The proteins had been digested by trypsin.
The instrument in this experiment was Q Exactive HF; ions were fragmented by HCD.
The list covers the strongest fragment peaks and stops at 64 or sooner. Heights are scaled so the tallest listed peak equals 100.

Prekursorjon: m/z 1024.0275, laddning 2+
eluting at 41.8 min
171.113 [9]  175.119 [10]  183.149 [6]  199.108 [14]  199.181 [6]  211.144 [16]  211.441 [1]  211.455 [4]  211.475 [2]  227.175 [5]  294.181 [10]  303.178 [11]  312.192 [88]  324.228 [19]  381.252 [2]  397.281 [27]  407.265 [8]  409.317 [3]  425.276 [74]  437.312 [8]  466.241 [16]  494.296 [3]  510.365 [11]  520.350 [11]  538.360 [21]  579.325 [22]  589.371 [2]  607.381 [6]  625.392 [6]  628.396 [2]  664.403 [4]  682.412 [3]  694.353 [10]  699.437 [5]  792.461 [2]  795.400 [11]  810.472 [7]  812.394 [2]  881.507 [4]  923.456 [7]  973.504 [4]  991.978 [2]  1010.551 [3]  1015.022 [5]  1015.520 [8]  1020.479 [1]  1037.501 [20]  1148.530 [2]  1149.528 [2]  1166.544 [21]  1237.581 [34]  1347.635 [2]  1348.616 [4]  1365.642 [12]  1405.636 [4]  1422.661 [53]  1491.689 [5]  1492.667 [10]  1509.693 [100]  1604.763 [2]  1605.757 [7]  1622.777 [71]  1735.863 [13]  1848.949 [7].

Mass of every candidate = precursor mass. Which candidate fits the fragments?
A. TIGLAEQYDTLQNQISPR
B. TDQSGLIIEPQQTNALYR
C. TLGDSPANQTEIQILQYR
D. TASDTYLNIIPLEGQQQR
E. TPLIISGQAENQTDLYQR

Candidate E, TPLIISGQAENQTDLYQR.

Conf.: confident
Labelled peaks:
- 175.119: y1+
- 303.178: y2+
- 466.241: y3+
- 579.325: y4+
- 694.353: y5+
- 795.400: y6+
- 923.456: y7+
- 1037.501: y8+
- 1166.544: y9+
- 1237.581: y10+
- 1365.642: y11+
- 1422.661: y12+
- 1509.693: y13+
- 1622.777: y14+
- 1735.863: y15+
- 1848.949: y16+
- 973.504: y17++
- 199.108: b2+
- 312.192: b3+
- 425.276: b4+
- 538.360: b5+
- 625.392: b6+
- 682.412: b7+
- 810.472: b8+
- 881.507: b9+
- 1010.551: b10+
- 1020.479: y8-NH3+
- 1148.530: y9-H2O+
- 1347.635: y11-H2O+
- 1348.616: y11-NH3+
- 1405.636: y12-NH3+
- 1491.689: y13-H2O+
- 1492.667: y13-NH3+
- 1604.763: y14-H2O+
- 1605.757: y14-NH3+
- 294.181: b3-H2O+
- 407.265: b4-H2O+
- 520.350: b5-H2O+
- 607.381: b6-H2O+
- 664.403: b7-H2O+
- 792.461: b8-H2O+
- 171.113: a2+
- 397.281: a4+
- 510.365: a5+
- 1015.022: precursor-H2O++
- 1015.520: precursor-NH3++
- 183.149: internal PL-CO
- 199.181: internal LI-CO
- 211.144: internal PL
- 227.175: internal LI
- 324.228: internal PLI
- 437.312: internal PLII
- 1149.528: y9-H2O+ isotope